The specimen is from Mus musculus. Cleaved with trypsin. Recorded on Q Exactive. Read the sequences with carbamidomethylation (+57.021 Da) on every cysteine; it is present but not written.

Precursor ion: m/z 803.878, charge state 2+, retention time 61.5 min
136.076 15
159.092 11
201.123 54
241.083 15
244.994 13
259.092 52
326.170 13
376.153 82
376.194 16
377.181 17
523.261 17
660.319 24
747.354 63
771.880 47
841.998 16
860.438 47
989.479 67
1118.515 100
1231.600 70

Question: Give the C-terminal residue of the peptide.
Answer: Arginine, i.e. R.

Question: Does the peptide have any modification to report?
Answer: Yes, specifically oxidation on M3.

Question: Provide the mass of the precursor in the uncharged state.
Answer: That works out to 1605.741 Da: (m/z − 1.00728) × 2.

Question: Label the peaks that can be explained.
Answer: 376.194 -> y3 +SNR, 523.261 -> y4 +F, 660.319 -> y5 +H, 747.354 -> y6 +S, 860.438 -> y7 +L, 989.479 -> y8 +E, 1118.515 -> y9 +E, 1231.600 -> y10 +I, 376.153 -> b3 +DIM[Oxidation], 201.123 -> a2, 771.880 -> precursor-CH4SO(2+), 241.083 -> internal-EE-H2O, 259.092 -> internal-EE

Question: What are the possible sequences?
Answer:
  DIM[Oxidation]IEELSHFSNR (prob. 99%)

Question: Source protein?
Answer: Myozenin-2 (Myoz2, Q9JJW5), residues 41 to 53.